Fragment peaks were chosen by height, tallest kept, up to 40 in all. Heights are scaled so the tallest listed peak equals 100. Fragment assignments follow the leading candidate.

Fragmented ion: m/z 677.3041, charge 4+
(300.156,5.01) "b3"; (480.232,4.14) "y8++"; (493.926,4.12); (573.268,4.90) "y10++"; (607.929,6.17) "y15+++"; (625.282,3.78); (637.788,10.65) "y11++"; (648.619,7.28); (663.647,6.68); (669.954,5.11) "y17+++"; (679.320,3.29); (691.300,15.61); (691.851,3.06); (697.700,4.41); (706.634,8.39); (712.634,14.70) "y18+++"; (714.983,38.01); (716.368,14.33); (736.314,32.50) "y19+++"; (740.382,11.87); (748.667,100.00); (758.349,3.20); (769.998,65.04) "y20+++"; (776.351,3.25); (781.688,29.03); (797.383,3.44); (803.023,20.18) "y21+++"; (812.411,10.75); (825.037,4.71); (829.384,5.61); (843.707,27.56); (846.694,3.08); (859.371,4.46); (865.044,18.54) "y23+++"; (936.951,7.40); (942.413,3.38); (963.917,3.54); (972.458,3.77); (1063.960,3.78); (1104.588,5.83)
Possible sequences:
1. LGEVTAQADEM(+15.99)RDEGEGEEERPSR (0.90)
PTMs: oxidation on M11; Formula: C106H172N34O47S; Calculated mass: 2705.1835 Da; Bond coverage: 10 of 23; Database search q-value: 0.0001; Taxon: Toxoplasma gondii

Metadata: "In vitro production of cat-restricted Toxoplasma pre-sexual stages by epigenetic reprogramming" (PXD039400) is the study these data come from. Organisms in this study: Homo sapiens and Toxoplasma gondii RH. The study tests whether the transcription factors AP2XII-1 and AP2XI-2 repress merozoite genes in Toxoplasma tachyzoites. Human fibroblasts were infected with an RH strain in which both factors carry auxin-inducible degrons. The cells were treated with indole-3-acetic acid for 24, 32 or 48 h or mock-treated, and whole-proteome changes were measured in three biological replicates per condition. Sample details: strain: RH AP2XII-1 mAID / AP2XI-2 mAID; material: infected human foreskin fibroblast cells; genotype: AP2XII-1 and AP2XI-2 conditional double knockdown (auxin-inducible degron); treatment: indole-3-acetic acid (AP2 depletion); time: 48 h; medium: DMEM with 10% fetal bovine serum. Cleaved with trypsin. Instrument used: Q Exactive HF.